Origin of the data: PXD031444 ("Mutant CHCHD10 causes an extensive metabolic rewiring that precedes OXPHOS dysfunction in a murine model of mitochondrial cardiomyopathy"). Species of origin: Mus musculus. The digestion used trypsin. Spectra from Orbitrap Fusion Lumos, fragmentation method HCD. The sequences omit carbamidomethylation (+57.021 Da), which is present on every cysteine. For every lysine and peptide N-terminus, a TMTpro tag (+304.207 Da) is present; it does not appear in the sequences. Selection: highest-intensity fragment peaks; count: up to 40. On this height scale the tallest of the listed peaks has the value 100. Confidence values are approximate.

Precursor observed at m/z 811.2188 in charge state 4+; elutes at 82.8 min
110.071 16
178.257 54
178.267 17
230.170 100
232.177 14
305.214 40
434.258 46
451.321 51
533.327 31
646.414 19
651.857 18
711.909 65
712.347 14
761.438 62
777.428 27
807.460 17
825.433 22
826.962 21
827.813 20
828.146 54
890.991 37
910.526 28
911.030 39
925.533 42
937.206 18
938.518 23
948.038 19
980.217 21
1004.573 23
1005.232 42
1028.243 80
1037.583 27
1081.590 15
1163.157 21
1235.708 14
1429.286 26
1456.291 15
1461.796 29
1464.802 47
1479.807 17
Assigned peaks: y1 (451.32); y5 (925.53); y8 (1235.71); y13^2 (910.53); y16^3 (827.81); b1 (434.26); b2 (533.33); b3 (646.41); b4 (761.44); b7^2 (711.91); b8^2 (777.43); b9^2 (826.96); b10^2 (890.99); intact tag (305.21); y16^3 13C (828.15); y13^2 13C (911.03)
Peptide call: EVLDKNDMVQLLGPRPFTEK
Estimated confidence: very high
Modified residues: only the fixed ones | Chemical formula: C127[13C]21H244N30[15N]6O41S | Theoretical neutral mass: 3240.8362 Da | Precursor error: +3.0 ppm | Bond coverage: 11 of 19 | From protein: Mitochondrial inner membrane m-AAA protease component AFG3L2 (Afg3l2, Q8JZQ2) | Location: 733-752 | Measured neutral mass: 3240.846 Da | Stretches of unproven order: K5-D7, G13-R15, P16-E19